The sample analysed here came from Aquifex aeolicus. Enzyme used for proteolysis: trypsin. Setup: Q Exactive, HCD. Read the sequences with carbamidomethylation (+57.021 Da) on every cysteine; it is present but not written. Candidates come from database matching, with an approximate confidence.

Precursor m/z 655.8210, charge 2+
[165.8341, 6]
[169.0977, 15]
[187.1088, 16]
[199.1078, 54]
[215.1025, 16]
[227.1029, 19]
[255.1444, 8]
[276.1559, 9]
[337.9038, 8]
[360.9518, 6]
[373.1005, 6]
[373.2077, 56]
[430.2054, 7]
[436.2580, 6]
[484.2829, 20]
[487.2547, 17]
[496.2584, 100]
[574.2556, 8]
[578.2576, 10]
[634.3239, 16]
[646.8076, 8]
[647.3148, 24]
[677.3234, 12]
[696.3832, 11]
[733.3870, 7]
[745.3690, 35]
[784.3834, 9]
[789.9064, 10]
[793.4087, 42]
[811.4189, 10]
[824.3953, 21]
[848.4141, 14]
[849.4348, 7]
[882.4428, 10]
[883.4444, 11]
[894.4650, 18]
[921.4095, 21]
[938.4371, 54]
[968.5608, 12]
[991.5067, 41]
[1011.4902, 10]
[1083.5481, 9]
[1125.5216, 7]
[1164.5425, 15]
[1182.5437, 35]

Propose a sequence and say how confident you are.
{"KGNYDVFNPEK": 0.99}

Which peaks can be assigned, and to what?
b2-NH3: 169.10
int. DV-CO: 187.11
int. PE-CO: 199.11
int. DV: 215.10
int. PE: 227.10
y2: 276.16
y3: 373.21
y4: 487.25
b10-NH3++: 574.26
b5: 578.26
y5: 634.32
p-NH3++: 647.31
b6: 677.32
y6: 733.39
b7: 824.40
y7: 848.41
b8-NH3: 921.41
b8: 938.44
y8: 1011.49
y9: 1125.52
b10: 1164.54
y10: 1182.54

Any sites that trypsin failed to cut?
The peptide has 1, after K1.